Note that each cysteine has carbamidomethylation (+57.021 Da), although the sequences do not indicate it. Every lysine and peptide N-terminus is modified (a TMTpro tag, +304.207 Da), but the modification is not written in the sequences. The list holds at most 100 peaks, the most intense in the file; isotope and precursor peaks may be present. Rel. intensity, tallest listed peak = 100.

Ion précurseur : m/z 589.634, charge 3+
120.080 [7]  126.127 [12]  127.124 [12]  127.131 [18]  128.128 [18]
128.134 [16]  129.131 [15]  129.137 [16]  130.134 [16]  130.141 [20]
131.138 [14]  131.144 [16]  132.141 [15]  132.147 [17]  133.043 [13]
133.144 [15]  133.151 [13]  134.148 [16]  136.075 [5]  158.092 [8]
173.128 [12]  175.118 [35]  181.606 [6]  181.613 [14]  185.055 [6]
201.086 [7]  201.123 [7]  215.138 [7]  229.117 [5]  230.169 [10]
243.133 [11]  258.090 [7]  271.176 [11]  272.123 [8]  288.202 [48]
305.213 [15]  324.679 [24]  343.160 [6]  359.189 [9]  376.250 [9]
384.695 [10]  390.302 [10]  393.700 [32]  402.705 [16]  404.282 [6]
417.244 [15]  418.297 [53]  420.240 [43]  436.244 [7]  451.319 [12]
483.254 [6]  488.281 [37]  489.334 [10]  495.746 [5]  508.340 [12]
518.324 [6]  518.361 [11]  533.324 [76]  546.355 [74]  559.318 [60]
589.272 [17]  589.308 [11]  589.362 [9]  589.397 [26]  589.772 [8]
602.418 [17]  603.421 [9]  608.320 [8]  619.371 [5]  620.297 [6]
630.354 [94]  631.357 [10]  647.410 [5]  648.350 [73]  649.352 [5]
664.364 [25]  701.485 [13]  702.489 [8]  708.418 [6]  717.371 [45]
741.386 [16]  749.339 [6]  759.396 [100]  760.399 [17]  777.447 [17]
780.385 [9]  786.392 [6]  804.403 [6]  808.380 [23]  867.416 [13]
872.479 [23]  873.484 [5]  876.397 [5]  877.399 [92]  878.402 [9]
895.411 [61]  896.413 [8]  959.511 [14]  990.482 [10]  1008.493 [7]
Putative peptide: DLDCSLEAAAELR, very high
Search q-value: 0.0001 | Source protein: snRNA-activating protein complex subunit 3 (SNAPC3, Q92966) | Protein positions: 89-101 | Organism: Homo sapiens
Peaks accounted for: 175.118 [y1], 288.202 [y2], 417.244 [y3], 488.281 [y4], 559.318 [y5], 630.354 [y6], 759.396 [y7], 872.479 [y8], 959.511 [y9], 420.240 [b1], 533.324 [b2], 648.350 [b3], 808.380 [b4], 895.411 [b5], 1008.493 [b6], 158.092 [y1-NH3], 271.176 [y2-NH3], 741.386 [y7-H2O], 877.399 [b5-H2O], 990.482 [b6-H2O], 780.385 [a4], 867.416 [a5], 173.128 [int. SL-CO], 201.086 [int. EA], 201.123 [int. SL], 215.138 [int. LE-CO], 229.117 [int. LD], 243.133 [int. LE], 272.123 [int. EAA], 343.160 [int. EAAA], 133.043 [imm C(cam)], 305.213 [cleaved tag], 126.127 [reporter ion], 127.124 [reporter ion], 127.131 [reporter ion], 128.128 [reporter ion], 128.134 [reporter ion], 129.131 [reporter ion], 129.137 [reporter ion], 130.134 [reporter ion], 130.141 [reporter ion], 131.138 [reporter ion], 131.144 [reporter ion], 132.141 [reporter ion], 132.147 [reporter ion], 133.144 [reporter ion], 133.151 [reporter ion], 134.148 [reporter ion], 631.357 [y6 isotope], 649.352 [b3 isotope], 760.399 [y7 isotope], 873.484 [y8 isotope], 878.402 [b5-H2O isotope], 896.413 [b5 isotope]

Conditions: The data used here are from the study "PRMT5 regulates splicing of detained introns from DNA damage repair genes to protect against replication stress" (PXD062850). Sample species: Homo sapiens. The sample: material: Merkel cell carcinoma cells. Proteins were subjected to digestion with trypsin. The instrument in this experiment was Orbitrap Eclipse; ions were fragmented by HCD.